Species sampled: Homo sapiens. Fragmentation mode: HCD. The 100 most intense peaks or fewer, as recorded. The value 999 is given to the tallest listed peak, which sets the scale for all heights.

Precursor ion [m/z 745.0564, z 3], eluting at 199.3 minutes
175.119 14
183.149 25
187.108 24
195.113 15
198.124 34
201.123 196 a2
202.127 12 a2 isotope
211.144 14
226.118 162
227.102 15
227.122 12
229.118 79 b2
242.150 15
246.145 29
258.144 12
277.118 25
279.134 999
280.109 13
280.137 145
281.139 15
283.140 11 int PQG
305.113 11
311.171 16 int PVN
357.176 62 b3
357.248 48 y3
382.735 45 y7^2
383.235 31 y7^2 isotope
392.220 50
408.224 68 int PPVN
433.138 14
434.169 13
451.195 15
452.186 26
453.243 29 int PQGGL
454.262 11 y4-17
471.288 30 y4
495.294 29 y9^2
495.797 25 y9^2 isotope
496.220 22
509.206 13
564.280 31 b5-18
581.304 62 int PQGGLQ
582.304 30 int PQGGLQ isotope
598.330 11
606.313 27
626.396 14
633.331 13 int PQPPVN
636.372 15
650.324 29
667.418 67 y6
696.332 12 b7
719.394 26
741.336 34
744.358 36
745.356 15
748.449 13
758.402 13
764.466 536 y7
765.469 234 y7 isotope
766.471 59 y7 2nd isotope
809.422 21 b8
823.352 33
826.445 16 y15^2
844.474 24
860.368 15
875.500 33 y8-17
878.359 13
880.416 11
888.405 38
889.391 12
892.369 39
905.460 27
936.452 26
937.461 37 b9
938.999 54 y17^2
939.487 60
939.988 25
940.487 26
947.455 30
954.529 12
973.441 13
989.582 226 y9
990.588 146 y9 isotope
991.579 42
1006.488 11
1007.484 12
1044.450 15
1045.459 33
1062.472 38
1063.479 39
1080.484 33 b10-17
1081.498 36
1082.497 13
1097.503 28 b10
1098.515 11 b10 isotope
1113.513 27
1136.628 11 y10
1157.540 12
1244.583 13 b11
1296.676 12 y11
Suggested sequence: DIQPQGGLQC(+57.02)FPQPPVNPLK, confident, 99%
Modified residues: carbamidomethylation on C10; Molecular formula: C100H157N27O29S; Monoisotopic mass: 2232.1361 Da; Matched intensity: 47%; Species: Homo sapiens; Order taken from the database: D1-I2, P4-Q5, P12-Q13, P15-V16, P18-K20